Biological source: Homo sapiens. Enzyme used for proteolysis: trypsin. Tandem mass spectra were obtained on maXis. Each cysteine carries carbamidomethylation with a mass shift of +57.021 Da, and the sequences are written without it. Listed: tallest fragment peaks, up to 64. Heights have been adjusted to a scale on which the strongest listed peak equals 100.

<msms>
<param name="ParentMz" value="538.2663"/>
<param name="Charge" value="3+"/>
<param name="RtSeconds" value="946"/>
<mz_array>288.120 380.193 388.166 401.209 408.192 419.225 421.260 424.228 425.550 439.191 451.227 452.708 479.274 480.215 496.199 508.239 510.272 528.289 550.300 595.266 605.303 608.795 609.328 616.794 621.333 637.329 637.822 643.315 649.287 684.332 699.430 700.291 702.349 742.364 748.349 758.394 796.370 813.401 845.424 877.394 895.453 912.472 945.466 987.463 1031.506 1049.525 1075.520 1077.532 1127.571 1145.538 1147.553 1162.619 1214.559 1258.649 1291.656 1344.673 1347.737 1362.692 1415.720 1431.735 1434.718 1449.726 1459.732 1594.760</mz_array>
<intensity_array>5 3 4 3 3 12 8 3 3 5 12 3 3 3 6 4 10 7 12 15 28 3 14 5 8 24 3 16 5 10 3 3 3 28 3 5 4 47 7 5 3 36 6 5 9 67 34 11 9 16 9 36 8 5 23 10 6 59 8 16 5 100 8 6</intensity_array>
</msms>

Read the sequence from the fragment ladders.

The precursor ion at m/z 538.2663 carries charge 3+, so its neutral mass is 1611.777 Da.

For the y series, read from the C-terminus and start from water plus a proton (19.018):
y(n) 419.225: +400.207 = a stretch of undetermined residues
y(n) 605.303: +186.078 = W
y(n) 742.364: +137.061 = H
y(n) 813.401: +71.037 = A
y(n) 912.472: +99.071 = V
y(n) 1049.525: +137.053 = H
y(n) 1162.619: +113.094 = L/I
y(n) 1291.656: +129.037 = E
y(n) 1362.692: +71.036 = A
y(n) 1449.726: +87.034 = S
Gap from the last y ion to MH+: 163.06 = Y

What the steps support is YSAELHVAHW[400.207]; they leave the rest open. L is written for L/I.

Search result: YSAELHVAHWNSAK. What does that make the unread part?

400.207 Da is NSAK, whose residues add up to 400.207.
Peptide mass: 1611.779 Da (calculated).

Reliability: 99%
Identified fragments: [(288.120, "internal-SAE"), (380.193, "internal-ELH"), (419.225, "y4"), (451.227, "internal-AELH"), (605.303, "y5"), (637.329, "y11-H2O²⁺"), (637.822, "y11-NH3²⁺"), (742.364, "y6"), (796.370, "y7-NH3"), (813.401, "y7"), (912.472, "y8"), (1049.525, "y9"), (1162.619, "y10"), (1291.656, "y11"), (1344.673, "y12-H2O"), (1362.692, "y12"), (1449.726, "y13")]